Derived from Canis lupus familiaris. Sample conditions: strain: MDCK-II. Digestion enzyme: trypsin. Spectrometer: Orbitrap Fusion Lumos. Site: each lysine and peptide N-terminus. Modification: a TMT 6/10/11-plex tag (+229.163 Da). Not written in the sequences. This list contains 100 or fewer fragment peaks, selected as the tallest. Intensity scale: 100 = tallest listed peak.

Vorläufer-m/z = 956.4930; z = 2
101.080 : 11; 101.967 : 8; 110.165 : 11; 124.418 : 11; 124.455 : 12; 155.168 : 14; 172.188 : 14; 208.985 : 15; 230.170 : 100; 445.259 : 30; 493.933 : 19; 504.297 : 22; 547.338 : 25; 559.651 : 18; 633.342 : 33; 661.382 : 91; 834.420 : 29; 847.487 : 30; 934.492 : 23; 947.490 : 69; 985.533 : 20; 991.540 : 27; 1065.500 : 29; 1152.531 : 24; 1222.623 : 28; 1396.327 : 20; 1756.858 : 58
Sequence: TNSTGGSSGSSVGGGGGK, probability 99%
Mods: only the fixed ones; Chemical formula: C70[13C]8H132N22[15N]2O31; Monoisotopic mass: 1910.9699 Da; Matched intensity: 68%; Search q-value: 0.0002; Organism: Canis lupus; Order not fixed by the main ion series: T1-N2, S3-T4, G6-S7, G9-S10, G15-K18
Peak assignments: 547.338 y_4, 661.382 y_6, 847.487 y_8, 991.540 y_10, 1222.623 y_13, 445.259 b_2, 633.342 b_4, 834.420 b_7, 1065.500 b_10, 1152.531 b_11, 504.297 a_3, 947.490 precursor-H2O++, 230.170 intact tag